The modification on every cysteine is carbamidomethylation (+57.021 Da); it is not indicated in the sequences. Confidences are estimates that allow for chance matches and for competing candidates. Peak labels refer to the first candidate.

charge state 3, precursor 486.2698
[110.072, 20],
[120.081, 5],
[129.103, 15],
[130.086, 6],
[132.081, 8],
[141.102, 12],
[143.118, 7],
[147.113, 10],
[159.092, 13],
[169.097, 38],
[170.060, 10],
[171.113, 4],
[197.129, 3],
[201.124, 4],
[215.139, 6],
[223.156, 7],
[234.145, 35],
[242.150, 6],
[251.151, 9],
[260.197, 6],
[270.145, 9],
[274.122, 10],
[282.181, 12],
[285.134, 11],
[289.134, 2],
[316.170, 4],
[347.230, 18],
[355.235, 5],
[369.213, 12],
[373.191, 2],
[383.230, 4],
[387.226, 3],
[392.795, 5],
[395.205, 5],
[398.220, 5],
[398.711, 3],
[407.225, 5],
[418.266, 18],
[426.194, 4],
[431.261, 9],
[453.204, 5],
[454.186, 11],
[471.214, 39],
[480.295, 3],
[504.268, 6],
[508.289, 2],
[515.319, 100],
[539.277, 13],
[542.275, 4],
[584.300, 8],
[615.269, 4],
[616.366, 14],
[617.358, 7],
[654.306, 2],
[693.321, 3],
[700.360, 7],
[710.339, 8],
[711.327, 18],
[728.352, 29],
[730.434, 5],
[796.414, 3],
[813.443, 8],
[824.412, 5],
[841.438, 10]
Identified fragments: y1 at 147.113 | y2 at 234.145 | y3 at 347.230 | y4 at 418.266 | y5 at 515.319 | y6 at 616.366 | b3 at 471.214 | b4 at 584.300 | b6 at 728.352 | b7 at 841.438 | y1-H2O at 129.103 | y1-NH3 at 130.086 | y4-NH3^2 at 201.124 | b3-H2O at 453.204 | b6-H2O at 710.339 | a6 at 700.360 | a7 at 813.443 | int(PA-CO) at 141.102 | int(GI-CO) at 143.118 | int(PA) at 169.097 | int(GI) at 171.113 | int(IT-H2O) at 197.129 | int(IT) at 215.139 | int(HI-CO) at 223.156 | int(HI) at 251.151 | int(TPA) at 270.145 | int(PAI) at 282.181 | int(FH) at 285.134 | int(GITP) at 369.213 | int(ITPA) at 383.230 | int(HISG) at 395.205 | int(FHI) at 398.220 | immonium H at 110.072 | immonium F at 120.081 | immonium W at 159.092
Shortlist: {"WFHISGITPAISK": "confident"}
Modified residues: none | Formula: C70H105N17O17 | Theoretical neutral mass: 1455.7874 Da | Backbone bonds with an ion: 9 of 12 | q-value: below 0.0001 | Source protein: Kinase, PfkB family (FUT82_03075, A0A0B7GU92) | Position in protein: 131-143 | Measured neutral mass: 1455.788 Da

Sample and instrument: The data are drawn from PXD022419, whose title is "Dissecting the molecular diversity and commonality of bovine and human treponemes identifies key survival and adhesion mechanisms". Conditions of this sample: organism: Treponema phagedenis; material: cell pellet. Digest: trypsin. Mass spectrometer: Q Exactive.